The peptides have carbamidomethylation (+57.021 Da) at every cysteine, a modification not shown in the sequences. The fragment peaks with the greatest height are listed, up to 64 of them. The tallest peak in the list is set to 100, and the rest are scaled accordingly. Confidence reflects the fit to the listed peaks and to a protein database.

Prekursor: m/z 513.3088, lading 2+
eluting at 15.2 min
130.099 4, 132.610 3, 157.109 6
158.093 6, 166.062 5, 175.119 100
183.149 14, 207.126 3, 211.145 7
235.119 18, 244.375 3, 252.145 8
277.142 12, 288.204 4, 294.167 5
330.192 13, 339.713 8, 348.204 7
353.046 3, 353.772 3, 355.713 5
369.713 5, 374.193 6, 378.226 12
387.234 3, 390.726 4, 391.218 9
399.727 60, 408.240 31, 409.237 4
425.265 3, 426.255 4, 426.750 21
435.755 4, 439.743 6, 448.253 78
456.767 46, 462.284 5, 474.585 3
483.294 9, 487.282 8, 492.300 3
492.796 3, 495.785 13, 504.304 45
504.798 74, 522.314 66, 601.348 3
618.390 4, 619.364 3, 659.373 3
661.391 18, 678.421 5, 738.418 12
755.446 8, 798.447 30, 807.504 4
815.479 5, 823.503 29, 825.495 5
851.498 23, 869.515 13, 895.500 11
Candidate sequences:
1) LPHRPHLR - 99%
Modifications: none | Precursor mass error: -1.2 ppm | Cleavages seen: 7 of 7 | Protein: Aerobic glycerol-3-phosphate dehydrogenase (glpD, P13035) | Residues: 89-96 | Organism: Escherichia coli | Order taken from the database: none
Peak annotations:
130.099 4 [none], 132.610 3 [none], 157.109 6 [y1-H2O]
158.093 6 [y1-NH3], 166.062 5 [none], 175.119 100 [y1]
183.149 14 [a2], 207.126 3 [internal PH-CO], 211.145 7 [b2]
235.119 18 [internal PH], 244.375 3 [none], 252.145 8 [none]
277.142 12 [none], 288.204 4 [y2], 294.167 5 [internal HR]
330.192 13 [b3-H2O], 339.713 8 [y5 2+], 348.204 7 [b3]
353.046 3 [none], 353.772 3 [none], 355.713 5 [none]
369.713 5 [b6 2+], 374.193 6 [none], 378.226 12 [none]
387.234 3 [none], 390.726 4 [none], 391.218 9 [internal PHR]
399.727 60 [y6-NH3 2+], 408.240 31 [y6 2+], 409.237 4 [none]
425.265 3 [y3], 426.255 4 [b7 2+], 426.750 21 [none]
435.755 4 [none], 439.743 6 [none], 448.253 78 [y7-NH3 2+]
456.767 46 [y7 2+], 462.284 5 [none], 474.585 3 [none]
483.294 9 [none], 487.282 8 [b4-NH3], 492.300 3 [none]
492.796 3 [none], 495.785 13 [none], 504.304 45 [b4]
504.798 74 [p-NH3 2+], 522.314 66 [y4], 601.348 3 [b5]
618.390 4 [none], 619.364 3 [none], 659.373 3 [none]
661.391 18 [y5-NH3], 678.421 5 [y5], 738.418 12 [b6]
755.446 8 [none], 798.447 30 [y6-NH3], 807.504 4 [none]
815.479 5 [y6], 823.503 29 [a7], 825.495 5 [none]
851.498 23 [b7], 869.515 13 [none], 895.500 11 [y7-NH3]

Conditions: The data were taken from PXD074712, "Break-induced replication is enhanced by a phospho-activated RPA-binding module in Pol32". Species listed for the study: Escherichia coli and Saccharomyces cerevisiae. Proteolysis: trypsin. Spectra from Orbitrap Exploris 480, fragmentation method HCD.